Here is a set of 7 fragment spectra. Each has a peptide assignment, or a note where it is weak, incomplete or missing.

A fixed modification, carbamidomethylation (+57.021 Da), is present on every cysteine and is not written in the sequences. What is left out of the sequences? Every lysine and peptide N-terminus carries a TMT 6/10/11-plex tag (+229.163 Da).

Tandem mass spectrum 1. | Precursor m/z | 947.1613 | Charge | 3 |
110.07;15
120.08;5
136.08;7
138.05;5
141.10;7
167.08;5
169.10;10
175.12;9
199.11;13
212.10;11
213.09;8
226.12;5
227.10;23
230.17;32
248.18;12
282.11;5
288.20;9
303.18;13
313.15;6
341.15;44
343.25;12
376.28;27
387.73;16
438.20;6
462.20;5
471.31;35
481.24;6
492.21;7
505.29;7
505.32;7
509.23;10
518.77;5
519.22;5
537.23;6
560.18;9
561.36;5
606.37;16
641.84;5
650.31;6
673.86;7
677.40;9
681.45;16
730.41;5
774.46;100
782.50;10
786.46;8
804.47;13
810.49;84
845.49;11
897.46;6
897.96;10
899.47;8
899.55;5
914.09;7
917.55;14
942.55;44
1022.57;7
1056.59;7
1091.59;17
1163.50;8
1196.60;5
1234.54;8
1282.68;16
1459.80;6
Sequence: IQPLEPDS(+79.97)PTGLPENPAPATEK
ID confidence: confident, 98%
Modified residues: phosphorylation on S8 | Organism: Rattus norvegicus
Peak annotations:
376.28  y1
505.32  y2
606.37  y3
677.40  y4
774.46  y5
387.73  y5²⁺
845.49  y6
942.55  y7
1056.59  y8
1282.68  y10
641.84  y10²⁺
343.25  b1
471.31  b2
681.45  b4
810.49  b5
1022.57  b7
1091.59  b8-H3PO4
1459.80  b12-H3PO4
782.50  a5
141.10  int. PA-CO
169.10  int. PA
199.11  int. PT
212.10  int. NP
213.09  int. PD
226.12  int. QP
227.10  int. EP
341.15  int. PEN
438.20  int. PENP
509.23  int. PENPA
230.17  whole tag

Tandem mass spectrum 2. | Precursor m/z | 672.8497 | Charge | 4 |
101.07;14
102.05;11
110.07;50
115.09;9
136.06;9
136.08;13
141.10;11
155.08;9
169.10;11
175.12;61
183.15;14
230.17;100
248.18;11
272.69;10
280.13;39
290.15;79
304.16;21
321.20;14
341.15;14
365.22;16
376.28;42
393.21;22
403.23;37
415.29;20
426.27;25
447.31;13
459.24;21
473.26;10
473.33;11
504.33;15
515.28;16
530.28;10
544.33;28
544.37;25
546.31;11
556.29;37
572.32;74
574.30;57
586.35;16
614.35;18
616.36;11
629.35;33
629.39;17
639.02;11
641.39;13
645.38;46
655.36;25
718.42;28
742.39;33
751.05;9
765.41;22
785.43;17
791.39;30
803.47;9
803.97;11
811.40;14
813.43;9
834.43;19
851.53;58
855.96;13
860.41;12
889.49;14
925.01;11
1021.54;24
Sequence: GEGTPAAGDGLGKPLGPTPSQS(+79.97)R
ID confidence: tentative, 50%
Lower-ranked matches: GEGTPAAGDGLGKPLGPTPS(+79.97)QSR - tentative, 40%
The fragments leave the site open.
Organism: Rattus norvegicus
Peak annotations, assuming the first:
175.12  y1
473.26  b3
574.30  b4
742.39  b6
813.43  b7
785.43  b13²⁺
811.40  y8-H3PO4
1021.54  y10-H3PO4
718.42  y12-H3PO4²⁺
803.47  y14-H3PO4²⁺
889.49  y16-H3PO4²⁺
925.01  y17-H3PO4²⁺
556.29  b4-H2O
546.31  a4
365.22  int. PLGP
101.07  Q immonium
102.05  E immonium
230.17  whole tag
803.97  y14-H3PO4²⁺ 13C

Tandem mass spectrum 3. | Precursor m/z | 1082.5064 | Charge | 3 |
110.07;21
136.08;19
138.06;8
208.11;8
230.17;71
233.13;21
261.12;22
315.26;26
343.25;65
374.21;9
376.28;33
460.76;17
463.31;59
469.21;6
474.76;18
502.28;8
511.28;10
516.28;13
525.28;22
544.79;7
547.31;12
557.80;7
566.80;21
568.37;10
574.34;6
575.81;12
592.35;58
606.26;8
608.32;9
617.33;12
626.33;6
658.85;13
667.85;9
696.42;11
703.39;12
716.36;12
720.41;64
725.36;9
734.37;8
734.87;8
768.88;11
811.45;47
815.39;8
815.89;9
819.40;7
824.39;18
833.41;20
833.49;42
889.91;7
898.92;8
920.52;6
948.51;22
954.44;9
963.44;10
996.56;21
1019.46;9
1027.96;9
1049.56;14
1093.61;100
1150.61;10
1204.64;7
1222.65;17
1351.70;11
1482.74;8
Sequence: LPQQDHTTT(+79.97)TDSEMEEPYLQESK
ID confidence: tentative, 50%
Lower-ranked matches: LPQQDHTTTT(+79.97)DSEMEEPYLQESK - doubtful, 35%; LPQQDHTTTTDS(+79.97)EMEEPYLQESK - doubtful, 5%; LPQQDHTT(+79.97)TTDSEMEEPYLQESK - doubtful, 5%
The fragments leave the site open.
Organism: Rattus norvegicus
Peak annotations, assuming the first:
376.28  y1
463.31  y2
592.35  y3
720.41  y4
833.49  y5
996.56  y6
1093.61  y7
547.31  y7²⁺
1222.65  y8
1351.70  y9
1482.74  y10
343.25  b1
568.37  b3
696.42  b4
811.45  b5
948.51  b6
474.76  b6²⁺
1049.56  b7
525.28  b7²⁺
1150.61  b8
575.81  b8²⁺
574.34  y3-H2O
703.39  y4-NH3
1204.64  y8-H2O
516.28  b7-H2O²⁺
566.80  b8-H2O²⁺
617.33  b9-H3PO4²⁺
667.85  b10-H3PO4²⁺
725.36  b11-H3PO4²⁺
768.88  b12-H3PO4²⁺
833.41  b13-H3PO4²⁺
898.92  b14-H3PO4²⁺
963.44  b15-H3PO4²⁺
1027.96  b16-H3PO4²⁺
315.26  a1
920.52  a6
233.13  int. PY-CO
261.12  int. PY
374.21  int. PYL
469.21  int. PQQD
606.26  int. PQQDH
110.07  H immonium
136.08  Y immonium
230.17  whole tag

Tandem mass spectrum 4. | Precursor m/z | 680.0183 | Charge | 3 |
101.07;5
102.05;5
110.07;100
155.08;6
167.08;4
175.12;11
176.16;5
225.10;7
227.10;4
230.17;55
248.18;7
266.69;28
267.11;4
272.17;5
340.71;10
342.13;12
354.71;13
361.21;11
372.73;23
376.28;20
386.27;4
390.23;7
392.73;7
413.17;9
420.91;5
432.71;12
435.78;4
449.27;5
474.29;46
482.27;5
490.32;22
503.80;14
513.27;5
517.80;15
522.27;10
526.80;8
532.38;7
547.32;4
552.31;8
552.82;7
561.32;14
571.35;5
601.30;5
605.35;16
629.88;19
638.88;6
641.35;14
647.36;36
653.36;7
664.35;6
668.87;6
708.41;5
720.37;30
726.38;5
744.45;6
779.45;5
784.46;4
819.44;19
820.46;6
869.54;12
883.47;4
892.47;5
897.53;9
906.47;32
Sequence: RLS(+79.97)ESLHSVDDNK
ID confidence: tentative, 50%
Lower-ranked matches: RLSES(+79.97)LHSVDDNK - tentative, 50%
The fragments leave the site open.
Peak annotations, assuming the first:
376.28  y1
490.32  y2
605.35  y3
720.37  y4
819.44  y5
906.47  y6
522.27  y7²⁺
386.27  b1
513.27  y7-H2O²⁺
784.46  b5-H3PO4
392.73  b5-H3PO4²⁺
432.71  b5-H2O²⁺
897.53  b6-H3PO4
449.27  b6-H3PO4²⁺
517.80  b7-H3PO4²⁺
561.32  b8-H3PO4²⁺
601.30  b8-H2O²⁺
647.36  parent-H3PO4³⁺
225.10  int. HS
102.05  E immonium
110.07  H immonium
230.17  whole tag

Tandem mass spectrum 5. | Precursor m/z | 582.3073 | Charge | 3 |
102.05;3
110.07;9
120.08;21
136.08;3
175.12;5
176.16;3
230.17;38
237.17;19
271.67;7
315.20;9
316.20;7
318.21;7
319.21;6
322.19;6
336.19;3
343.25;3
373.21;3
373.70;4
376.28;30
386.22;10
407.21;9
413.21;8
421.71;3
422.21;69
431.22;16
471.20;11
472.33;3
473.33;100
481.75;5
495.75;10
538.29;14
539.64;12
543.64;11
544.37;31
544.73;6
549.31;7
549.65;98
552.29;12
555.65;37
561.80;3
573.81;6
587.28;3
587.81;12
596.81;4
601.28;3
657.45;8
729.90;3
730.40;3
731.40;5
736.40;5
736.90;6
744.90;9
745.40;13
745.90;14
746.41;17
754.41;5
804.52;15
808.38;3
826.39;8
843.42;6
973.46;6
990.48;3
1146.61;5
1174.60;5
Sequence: SS(+79.97)REGDFLAPK
ID confidence: tentative, 50%
Lower-ranked matches: S(+79.97)SREGDFLAPK - tentative, 50%
The fragments leave the site open.
Peak annotations, assuming the first:
376.28  y1
473.33  y2
237.17  y2²⁺
544.37  y3
657.45  y4
804.52  y5
471.20  b6²⁺
544.73  b7²⁺
601.28  b8²⁺
386.22  b2-H3PO4
271.67  b3-H3PO4²⁺
336.19  b4-H3PO4²⁺
843.42  b6-H3PO4
422.21  b6-H3PO4²⁺
990.48  b7-H3PO4
495.75  b7-H3PO4²⁺
552.29  b8-H3PO4²⁺
1174.60  b9-H3PO4
587.81  b9-H3PO4²⁺
549.65  parent-H3PO4³⁺
102.05  E immonium
120.08  F immonium
230.17  whole tag

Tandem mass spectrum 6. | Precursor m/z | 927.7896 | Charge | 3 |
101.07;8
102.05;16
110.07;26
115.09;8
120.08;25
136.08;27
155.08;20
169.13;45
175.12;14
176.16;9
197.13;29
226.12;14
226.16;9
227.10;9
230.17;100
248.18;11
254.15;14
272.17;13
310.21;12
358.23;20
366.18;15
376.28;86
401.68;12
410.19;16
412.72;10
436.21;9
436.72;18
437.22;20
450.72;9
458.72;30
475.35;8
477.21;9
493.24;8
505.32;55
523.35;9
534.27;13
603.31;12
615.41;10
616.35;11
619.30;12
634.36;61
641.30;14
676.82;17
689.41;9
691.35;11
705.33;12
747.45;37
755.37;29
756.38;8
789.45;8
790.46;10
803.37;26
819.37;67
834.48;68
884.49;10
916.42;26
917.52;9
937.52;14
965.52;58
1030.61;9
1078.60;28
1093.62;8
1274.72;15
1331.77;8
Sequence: QMNM(+15.99)S(+79.97)PPPGNAGPVIMSLEEK
ID confidence: tentative, 60%
Lower-ranked matches: QM(+15.99)NMS(+79.97)PPPGNAGPVIMSLEEK - tentative, 40%
The fragments leave the site open.
Organism: Rattus norvegicus
Peak annotations, assuming the first:
376.28  y1
505.32  y2
634.36  y3
747.45  y4
834.48  y5
965.52  y6
1078.60  y7
1274.72  y9
884.49  y15²⁺
358.23  b1
603.31  b3
616.35  y3-H2O
819.37  b5-H3PO4
916.42  b6-H3PO4
155.08  int. PG
169.13  int. PV-CO
197.13  int. PV
226.12  int. AGP
254.15  int. GPV
310.21  int. PVI
366.18  int. PPGN
437.22  int. PPGNA
534.27  int. PPPGNA
101.07  Q immonium
102.05  E immonium
230.17  whole tag

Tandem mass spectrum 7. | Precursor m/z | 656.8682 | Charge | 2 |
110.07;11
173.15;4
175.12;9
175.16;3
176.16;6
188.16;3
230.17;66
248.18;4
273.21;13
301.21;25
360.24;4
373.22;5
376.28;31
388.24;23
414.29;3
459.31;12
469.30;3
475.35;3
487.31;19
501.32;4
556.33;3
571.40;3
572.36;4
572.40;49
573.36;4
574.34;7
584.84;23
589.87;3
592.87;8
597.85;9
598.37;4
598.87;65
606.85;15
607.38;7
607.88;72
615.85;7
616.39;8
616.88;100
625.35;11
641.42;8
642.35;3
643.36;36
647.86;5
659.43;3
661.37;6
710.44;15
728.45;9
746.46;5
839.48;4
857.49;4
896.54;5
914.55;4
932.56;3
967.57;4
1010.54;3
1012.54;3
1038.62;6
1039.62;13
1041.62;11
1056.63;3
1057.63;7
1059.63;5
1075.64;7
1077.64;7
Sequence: ASVSS(+79.97)PVK
ID confidence: fairly confident, 90%
Lower-ranked matches: ASVS(+79.97)SPVK - doubtful, 5%
The fragments leave the site open.
Modified residues: phosphorylation on S5
Peak annotations, assuming the first:
376.28  y1
475.35  y2
572.40  y3
301.21  b1
388.24  b2
487.31  b3
574.34  b4
641.42  y4-H3PO4
728.45  y5-H3PO4
914.55  y7-H3PO4
469.30  b3-H2O
556.33  b4-H2O
643.36  b5-H3PO4
839.48  b7-H3PO4
273.21  a1
360.24  a2
459.31  a3
607.88  parent-H3PO4²⁺
647.86  parent-H2O²⁺
230.17  whole tag

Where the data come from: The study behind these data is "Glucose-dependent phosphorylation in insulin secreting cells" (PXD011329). Species sampled: Rattus norvegicus. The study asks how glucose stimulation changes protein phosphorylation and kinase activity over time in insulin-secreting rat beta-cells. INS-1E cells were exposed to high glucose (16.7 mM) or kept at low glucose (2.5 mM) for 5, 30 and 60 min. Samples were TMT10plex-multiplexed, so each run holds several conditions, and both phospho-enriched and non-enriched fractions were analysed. Protease for the digest: trypsin. Measurements were performed with LTQ Orbitrap Elite as the instrument.